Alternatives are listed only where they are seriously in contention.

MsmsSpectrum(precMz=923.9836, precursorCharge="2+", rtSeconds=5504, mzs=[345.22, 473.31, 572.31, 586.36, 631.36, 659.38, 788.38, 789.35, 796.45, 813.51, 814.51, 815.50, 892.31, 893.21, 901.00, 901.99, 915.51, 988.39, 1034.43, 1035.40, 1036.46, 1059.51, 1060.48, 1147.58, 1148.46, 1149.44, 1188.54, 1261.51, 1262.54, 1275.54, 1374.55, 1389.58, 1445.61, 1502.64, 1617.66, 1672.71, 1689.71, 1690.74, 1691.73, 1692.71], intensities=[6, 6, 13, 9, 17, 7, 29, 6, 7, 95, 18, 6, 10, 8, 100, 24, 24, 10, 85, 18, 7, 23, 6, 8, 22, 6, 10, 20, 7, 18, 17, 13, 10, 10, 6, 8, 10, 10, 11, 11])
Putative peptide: (tmt)-S(fo)LNSEMDNILANLR - 0.90
Calculated monoisotopic mass: 1845.9458 Da; Precursor mass error: +3.7 ppm; Bonds covered: 11 of 13; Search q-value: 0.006; Residues the ladder does not order: M6-D7, N12-L13
Marked peaks:
y4: 473.31
y5: 586.36
y7: 813.51
y9: 1059.51
y10: 1188.54
y11: 1275.54
y12: 1389.58
y13: 1502.64
b1: 345.22
b3: 572.31
b4: 659.38
b5: 788.38
b7: 1034.43
b8: 1148.46
b9: 1261.51
b10: 1374.55
b11: 1445.61
b13: 1672.71
y7-NH3: 796.45
a4: 631.36
b5 isotope: 789.35
y7 isotope: 814.51
b7 isotope: 1035.40
y9 isotope: 1060.48
b8 isotope: 1149.44
b9 isotope: 1262.54

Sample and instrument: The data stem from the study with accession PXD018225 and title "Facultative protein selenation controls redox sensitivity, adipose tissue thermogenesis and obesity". The sample under study is from Mus musculus. Protease used: trypsin. The mass spectrometer used was LTQ Orbitrap Velos, with CID as the fragmentation method. MS2 resolution: low (0.5 m/z tolerance).